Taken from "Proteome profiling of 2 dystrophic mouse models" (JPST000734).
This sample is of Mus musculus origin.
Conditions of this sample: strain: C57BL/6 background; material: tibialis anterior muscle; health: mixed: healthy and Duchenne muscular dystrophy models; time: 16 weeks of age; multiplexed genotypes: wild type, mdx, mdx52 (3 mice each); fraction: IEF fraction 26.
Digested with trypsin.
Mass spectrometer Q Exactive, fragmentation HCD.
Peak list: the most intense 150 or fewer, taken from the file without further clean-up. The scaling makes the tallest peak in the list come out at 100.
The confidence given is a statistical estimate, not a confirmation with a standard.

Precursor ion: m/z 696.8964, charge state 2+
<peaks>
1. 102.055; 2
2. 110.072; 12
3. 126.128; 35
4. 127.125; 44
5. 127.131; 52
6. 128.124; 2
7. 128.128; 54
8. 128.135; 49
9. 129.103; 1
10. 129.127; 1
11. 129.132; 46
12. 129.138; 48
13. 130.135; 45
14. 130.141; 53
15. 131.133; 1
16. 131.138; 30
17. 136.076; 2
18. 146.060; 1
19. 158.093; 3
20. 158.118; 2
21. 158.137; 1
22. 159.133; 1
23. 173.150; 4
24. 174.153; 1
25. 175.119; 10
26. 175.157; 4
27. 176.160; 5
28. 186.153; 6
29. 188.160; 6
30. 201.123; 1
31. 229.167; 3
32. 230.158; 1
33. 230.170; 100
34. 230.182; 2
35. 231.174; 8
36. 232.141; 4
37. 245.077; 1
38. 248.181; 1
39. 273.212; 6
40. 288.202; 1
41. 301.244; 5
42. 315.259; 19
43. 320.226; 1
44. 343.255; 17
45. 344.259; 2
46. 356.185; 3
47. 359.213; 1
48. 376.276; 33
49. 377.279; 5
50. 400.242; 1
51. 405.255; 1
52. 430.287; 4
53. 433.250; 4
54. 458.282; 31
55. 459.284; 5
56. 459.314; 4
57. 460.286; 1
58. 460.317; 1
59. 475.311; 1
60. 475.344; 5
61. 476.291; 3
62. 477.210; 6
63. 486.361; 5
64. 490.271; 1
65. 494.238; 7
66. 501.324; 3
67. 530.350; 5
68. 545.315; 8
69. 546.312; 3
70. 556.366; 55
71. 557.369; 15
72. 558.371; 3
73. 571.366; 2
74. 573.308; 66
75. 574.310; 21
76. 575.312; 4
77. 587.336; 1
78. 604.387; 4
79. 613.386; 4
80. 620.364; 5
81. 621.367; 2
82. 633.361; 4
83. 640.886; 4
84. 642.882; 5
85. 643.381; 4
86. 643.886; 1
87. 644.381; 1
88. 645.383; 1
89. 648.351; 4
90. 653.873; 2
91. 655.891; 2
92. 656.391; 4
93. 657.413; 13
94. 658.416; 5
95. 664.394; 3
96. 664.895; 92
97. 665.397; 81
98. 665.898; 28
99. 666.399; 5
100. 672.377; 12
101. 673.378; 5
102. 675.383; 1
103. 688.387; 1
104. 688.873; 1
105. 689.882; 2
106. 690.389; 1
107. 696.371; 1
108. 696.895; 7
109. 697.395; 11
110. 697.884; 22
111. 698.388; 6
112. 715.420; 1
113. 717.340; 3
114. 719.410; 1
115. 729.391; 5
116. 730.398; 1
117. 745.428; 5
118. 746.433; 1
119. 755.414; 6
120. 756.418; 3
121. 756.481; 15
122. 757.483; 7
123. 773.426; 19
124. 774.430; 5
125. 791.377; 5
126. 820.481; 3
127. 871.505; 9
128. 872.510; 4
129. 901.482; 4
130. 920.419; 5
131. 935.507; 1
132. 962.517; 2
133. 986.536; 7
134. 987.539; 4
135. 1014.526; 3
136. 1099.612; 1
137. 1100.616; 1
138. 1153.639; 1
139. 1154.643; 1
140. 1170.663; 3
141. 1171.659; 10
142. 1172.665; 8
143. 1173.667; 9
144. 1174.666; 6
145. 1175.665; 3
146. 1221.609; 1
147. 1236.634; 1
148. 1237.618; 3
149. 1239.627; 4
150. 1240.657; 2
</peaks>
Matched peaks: 376.276 = y1, 620.364 = y3, 820.481 = y5, 935.507 = y6, 343.255 = b1, 458.282 = b2, 573.308 = b3, 672.377 = b4, 773.426 = b5, 459.314 = y2-CH4SO, 556.366 = y3-CH4SO, 657.413 = y4-CH4SO, 756.481 = y5-CH4SO, 871.505 = y6-CH4SO, 986.536 = y7-CH4SO, 755.414 = b5-H2O, 315.259 = a1, 430.287 = a2, 545.315 = a3, 644.381 = a4, 745.428 = a5, 664.895 = parent-CH4SO++, 688.387 = parent-NH3++, 696.895 = parent++, 230.170 = cleaved tag, 126.128 = tag reporter, 127.125 = tag reporter, 127.131 = tag reporter, 128.124 = tag reporter, 128.128 = tag reporter, 128.135 = tag reporter, 129.127 = tag reporter, 129.132 = tag reporter, 129.138 = tag reporter, 130.135 = tag reporter, 130.141 = tag reporter, 131.133 = tag reporter, 131.138 = tag reporter, 231.174 = cleaved tag isotope, 344.259 = b1 isotope, 377.279 = y1 isotope, 459.284 = b2 isotope, 460.286 = b2 2nd isotope, 460.317 = y2-CH4SO isotope, 557.369 = y3-CH4SO isotope, 558.371 = y3-CH4SO 2nd isotope, 574.310 = b3 isotope, 575.312 = b3 2nd isotope, 621.367 = y3 isotope, 658.416 = y4-CH4SO isotope, 665.397 = parent-CH4SO++ isotope, 665.898 = parent-CH4SO++ 2nd isotope, 666.399 = parent-CH4SO++ 3rd isotope, 673.378 = b4 isotope, 697.395 = parent++ isotope, 746.433 = a5 isotope, 756.418 = b5-H2O isotope, 757.483 = y5-CH4SO isotope, 774.430 = b5 isotope, 872.510 = y6-CH4SO isotope, 987.539 = y7-CH4SO isotope
Ranked matches:
* [+229.1629]-IDDVTPM[+15.9949]K[+229.1629] 98%
PTMs: a TMT 6/10/11-plex tag on the N-terminus, oxidation on M7 and a TMT 6/10/11-plex tag on K8
Chemical formula: C55[13C]8H107N11[15N]2O19S
Calculated monoisotopic mass: 1391.7736 Da
Precursor mass error: +3.3 ppm
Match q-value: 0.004
Order not fixed by the main ion series: P6-M7